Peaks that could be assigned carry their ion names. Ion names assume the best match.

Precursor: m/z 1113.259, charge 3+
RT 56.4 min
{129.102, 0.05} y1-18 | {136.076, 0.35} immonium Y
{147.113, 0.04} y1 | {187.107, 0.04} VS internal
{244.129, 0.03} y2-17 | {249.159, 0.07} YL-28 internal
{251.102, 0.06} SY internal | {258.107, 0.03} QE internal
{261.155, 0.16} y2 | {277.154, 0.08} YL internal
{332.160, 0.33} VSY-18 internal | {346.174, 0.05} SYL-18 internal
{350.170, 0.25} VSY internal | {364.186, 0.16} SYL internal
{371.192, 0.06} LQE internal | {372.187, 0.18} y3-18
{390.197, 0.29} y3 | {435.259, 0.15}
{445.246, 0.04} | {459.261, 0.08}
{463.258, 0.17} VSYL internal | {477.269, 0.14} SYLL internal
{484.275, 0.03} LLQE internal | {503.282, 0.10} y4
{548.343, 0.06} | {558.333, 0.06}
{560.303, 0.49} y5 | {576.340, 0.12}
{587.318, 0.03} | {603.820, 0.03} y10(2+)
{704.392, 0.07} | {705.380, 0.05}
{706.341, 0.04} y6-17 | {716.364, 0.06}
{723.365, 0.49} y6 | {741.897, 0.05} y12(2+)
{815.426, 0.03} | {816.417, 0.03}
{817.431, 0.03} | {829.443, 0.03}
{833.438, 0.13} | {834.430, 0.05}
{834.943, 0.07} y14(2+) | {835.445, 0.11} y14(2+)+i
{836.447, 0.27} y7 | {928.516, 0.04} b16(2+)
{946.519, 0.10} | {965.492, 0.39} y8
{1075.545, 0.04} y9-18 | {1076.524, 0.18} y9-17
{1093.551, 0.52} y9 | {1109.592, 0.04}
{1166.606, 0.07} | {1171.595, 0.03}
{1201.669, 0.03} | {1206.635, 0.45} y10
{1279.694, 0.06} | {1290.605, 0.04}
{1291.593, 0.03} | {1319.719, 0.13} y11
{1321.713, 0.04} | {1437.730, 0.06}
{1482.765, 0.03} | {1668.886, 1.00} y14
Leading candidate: [Acetyl]-FC[Carbamidomethyl]VKPLKQKQVVDGVSYLLQEIYGIENK (confidence 90%)
Mods: acetylation on the N-terminus and carbamidomethylation on C2
Molecular formula: C153H245N37O44S
Protein's organism: Homo sapiens
Measured neutral mass: 3336.755 Da

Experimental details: This one is from Homo sapiens. Acquired with HCD fragmentation.